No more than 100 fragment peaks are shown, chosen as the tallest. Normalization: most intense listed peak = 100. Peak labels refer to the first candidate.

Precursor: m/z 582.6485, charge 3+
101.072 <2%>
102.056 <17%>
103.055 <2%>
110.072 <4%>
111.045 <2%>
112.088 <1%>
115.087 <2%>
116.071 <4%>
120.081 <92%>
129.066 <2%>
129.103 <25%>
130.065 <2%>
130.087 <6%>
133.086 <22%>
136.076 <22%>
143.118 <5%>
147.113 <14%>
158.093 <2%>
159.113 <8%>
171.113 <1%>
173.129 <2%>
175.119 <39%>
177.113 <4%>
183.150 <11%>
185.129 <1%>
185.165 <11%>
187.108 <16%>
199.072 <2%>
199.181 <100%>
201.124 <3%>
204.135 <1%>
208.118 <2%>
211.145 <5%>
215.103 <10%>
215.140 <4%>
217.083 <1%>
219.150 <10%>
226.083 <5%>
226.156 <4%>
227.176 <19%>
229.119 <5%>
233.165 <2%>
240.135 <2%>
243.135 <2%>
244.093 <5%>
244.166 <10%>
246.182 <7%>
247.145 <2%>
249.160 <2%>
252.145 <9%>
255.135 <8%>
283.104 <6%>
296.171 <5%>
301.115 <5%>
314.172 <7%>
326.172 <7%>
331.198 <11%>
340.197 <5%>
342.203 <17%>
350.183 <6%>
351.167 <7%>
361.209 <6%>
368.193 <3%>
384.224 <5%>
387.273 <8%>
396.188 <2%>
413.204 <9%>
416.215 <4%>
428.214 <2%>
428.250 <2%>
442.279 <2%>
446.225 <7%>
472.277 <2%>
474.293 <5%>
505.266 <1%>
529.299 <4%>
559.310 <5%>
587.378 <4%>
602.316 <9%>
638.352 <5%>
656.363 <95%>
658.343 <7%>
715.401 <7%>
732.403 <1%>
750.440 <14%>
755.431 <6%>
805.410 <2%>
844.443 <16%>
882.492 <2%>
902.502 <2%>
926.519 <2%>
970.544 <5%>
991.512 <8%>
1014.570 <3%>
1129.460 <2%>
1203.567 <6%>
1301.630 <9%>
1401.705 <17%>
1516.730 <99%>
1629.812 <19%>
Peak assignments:
147.113	y1
244.166	y2
331.198	y3
446.225	y4
559.310	y5
656.363	y6
755.431	y7
902.502	y8
187.108	b2
602.316	b6
715.401	b7
844.443	b8
991.512	b9
129.103	y1-H2O
130.087	y1-NH3
226.156	y2-H2O
314.172	y3-NH3
428.214	y4-H2O
215.103	y4-NH3++
638.352	y6-H2O
384.224	b4-H2O
159.113	a2
326.172	int(PID)
413.204	int(PIDS)
416.215	int(KSEA)
102.056	immonium E
120.081	immonium F
Sequences that fit:
#1 SVKSEALEFVPIDSPK	0.99
PTMs: none
Elemental formula: C79H128N18O26
Calculated monoisotopic mass: 1744.9247 Da
Mass error: -0.6 ppm
Intensity explained: 40%
Residues the ladder does not order: S1-V2, K3-A6

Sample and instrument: The sample was sourced from Mus musculus. Proteins were digested with trypsin. Spectra were acquired on Q Exactive HF. Fragment peaks have been charge-reduced to 1+ wherever their charge could be determined.